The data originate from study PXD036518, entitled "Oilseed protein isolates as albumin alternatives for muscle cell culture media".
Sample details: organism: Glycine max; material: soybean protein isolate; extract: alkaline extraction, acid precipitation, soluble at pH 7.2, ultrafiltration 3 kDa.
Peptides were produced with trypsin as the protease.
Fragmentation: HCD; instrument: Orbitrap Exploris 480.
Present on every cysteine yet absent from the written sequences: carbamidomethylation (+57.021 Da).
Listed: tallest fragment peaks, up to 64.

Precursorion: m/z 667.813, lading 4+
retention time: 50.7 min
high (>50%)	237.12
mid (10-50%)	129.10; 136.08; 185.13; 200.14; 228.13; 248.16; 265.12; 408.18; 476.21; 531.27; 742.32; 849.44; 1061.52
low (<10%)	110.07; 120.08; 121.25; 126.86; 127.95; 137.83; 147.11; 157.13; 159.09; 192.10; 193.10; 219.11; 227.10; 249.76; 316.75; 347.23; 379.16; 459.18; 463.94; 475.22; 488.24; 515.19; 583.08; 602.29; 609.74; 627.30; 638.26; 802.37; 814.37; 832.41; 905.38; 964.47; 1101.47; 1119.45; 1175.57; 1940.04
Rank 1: TYNIFDHDPDFKNPN(deam)GWSTAVTK
How sure: strong, 90%
Chemical formula: C121H170N30O39
Theoretical neutral mass: 2667.2241 Da
Intensity explained: 68%
Cleavages seen: 9 of 22
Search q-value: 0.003
Taxon: Glycine max
Order not shown by the fragments: T1-Y2, I4-K12, G16-A20
Fragment annotation: y1 = 147.11, y2 = 248.16, y3 = 347.23, y8 = 849.44, y9 = 964.47, y10 = 1061.52, y10++ = 531.27, y11 = 1175.57, b2 = 265.12, b3 = 379.16, y1-H2O = 129.10, y8-NH3 = 832.41, b4-NH3 = 475.22, a2 = 237.12, NI-CO internal = 200.14, NI internal = 228.13, FDHD internal = 515.19, PDFKN internal = 602.29, immonium H = 110.07, immonium F = 120.08, immonium Y = 136.08, immonium W = 159.09